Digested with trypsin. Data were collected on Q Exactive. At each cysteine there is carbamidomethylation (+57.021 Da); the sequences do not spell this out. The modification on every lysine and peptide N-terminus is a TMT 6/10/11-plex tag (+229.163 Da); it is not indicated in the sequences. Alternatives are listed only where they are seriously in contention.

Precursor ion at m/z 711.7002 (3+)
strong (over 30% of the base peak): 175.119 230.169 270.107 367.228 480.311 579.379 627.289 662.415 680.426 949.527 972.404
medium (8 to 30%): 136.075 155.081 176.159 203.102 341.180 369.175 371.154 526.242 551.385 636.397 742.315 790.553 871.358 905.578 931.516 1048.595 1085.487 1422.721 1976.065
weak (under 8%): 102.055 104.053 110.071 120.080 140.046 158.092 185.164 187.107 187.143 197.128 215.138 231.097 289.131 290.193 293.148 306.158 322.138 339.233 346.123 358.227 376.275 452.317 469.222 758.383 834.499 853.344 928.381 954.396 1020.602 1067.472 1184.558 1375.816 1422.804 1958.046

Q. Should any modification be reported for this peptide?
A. No, there is none to report.

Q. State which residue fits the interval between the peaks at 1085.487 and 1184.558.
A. The match is valine (V): gap 99.071, residue mass 99.068.

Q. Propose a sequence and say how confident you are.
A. HIVTPGDVITEDTGYMR
ID confidence: 0.99

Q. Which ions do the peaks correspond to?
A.
102.055  immonium E
104.053  immonium M
110.071  immonium H
136.075  immonium Y
155.081  int PG
158.092  y1-NH3
175.119  y1
187.143  int IT-CO
197.128  int IT-H2O
203.102  int TE-CO
215.138  int IT
230.169  tag ion
231.097  int TE
270.107  int PGD
289.131  y2-NH3
290.193  b3 2+
306.158  y2
322.138  int TGY
339.233  a1
346.123  int TED
367.228  b1
369.175  int PGDV
371.154  int TPGD
452.317  a2
469.222  y3
480.311  b2
526.242  y4
551.385  a3
579.379  b3
627.289  y5
662.415  b4-H2O
680.426  b4
742.315  y6
834.499  b6
853.344  y7-H2O
871.358  y7
931.516  b7-H2O
949.527  b7
954.396  y8-H2O
972.404  y8
1020.602  a8
1048.595  b8
1067.472  y9-H2O
1085.487  y9
1184.558  y10

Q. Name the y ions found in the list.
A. y1, y2, y3, y4, y5, y6, y7, y8, y9 and y10.

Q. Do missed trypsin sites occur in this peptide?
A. There are none.

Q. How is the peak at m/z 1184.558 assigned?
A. The peak at m/z 1184.558 belongs to y10, i.e. the last 10 residues (VITEDTGYMR), charge 1+.

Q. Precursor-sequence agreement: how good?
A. Taking 711.6998 as the calculated m/z, the error equals +0.6 ppm.